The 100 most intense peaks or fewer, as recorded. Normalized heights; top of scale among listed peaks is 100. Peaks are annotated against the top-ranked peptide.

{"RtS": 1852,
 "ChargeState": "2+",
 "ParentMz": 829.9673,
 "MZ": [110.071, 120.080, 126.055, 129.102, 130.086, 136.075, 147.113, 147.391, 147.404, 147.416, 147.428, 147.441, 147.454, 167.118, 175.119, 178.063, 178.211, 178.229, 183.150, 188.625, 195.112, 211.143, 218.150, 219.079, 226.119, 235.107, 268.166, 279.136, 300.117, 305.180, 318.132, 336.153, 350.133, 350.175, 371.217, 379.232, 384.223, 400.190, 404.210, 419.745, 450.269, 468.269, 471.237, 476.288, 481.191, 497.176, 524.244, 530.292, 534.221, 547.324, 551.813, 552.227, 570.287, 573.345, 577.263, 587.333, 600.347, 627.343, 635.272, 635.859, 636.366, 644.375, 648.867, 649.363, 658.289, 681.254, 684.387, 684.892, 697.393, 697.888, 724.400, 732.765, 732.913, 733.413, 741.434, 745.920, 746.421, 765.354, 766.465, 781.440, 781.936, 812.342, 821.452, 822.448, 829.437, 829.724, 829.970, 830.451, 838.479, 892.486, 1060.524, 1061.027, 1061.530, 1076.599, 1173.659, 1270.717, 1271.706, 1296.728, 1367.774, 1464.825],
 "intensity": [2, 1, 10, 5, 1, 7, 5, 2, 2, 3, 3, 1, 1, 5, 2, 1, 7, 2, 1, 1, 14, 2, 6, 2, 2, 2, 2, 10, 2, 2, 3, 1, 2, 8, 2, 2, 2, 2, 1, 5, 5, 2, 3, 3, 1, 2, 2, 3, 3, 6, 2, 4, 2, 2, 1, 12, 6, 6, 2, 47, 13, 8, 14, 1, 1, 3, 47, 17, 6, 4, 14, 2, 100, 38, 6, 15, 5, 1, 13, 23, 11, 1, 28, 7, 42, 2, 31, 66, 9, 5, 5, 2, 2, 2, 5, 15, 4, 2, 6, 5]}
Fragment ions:
* 147.113 = y1 +K
* 218.150 = y2 +A
* 305.180 = y3 +S
* 530.292 = y6 +PGA
* 627.343 = y7 +P
* 724.400 = y8 +P
* 821.452 = y9 +P
* 892.486 = y10 +A
* 1076.599 = y12 +LA
* 1173.659 = y13 +P
* 587.333 = y13++
* 1270.717 = y14 +P
* 635.859 = y14++
* 1367.774 = y15 +P
* 684.387 = y15++
* 1464.825 = y16 +P
* 732.913 = y16++
* 781.440 = y17++ +P
* 195.112 = b2 +PP
* 838.479 = b9
* 129.102 = y1-H2O
* 130.086 = y1-NH3
* 167.118 = a2
* 829.970 = prec++
* 183.150 = int. PL-CO
* 211.143 = int. PL
* 226.119 = int. PGA
* 379.232 = int. PPLA
* 450.269 = int. PPLAA
* 476.288 = int. PPPLA
* 547.324 = int. PPPLAA
* 573.345 = int. PPPPLA
* 636.366 = y14++ M+1
* 684.892 = y15++ M+1
* 733.413 = y16++ M+1
* 781.936 = y17++ M+1
* 822.448 = y9 M+1
* 1271.706 = y14 M+1
Top candidate: PPPPPPLAAPPPPGASAK [99%]
Modified residues: none; Intensity explained: 61%; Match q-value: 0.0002; Residues the ladder does not order: L7-A8, P13-A15

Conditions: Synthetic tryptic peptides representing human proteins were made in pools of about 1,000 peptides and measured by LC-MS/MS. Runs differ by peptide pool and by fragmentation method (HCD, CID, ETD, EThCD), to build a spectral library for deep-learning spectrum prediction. Sample conditions: run type: standard; material: synthetic tryptic peptide pool. Instrument: Orbitrap Fusion ETD; fragmentation: HCD. The sample consists of synthetic peptides.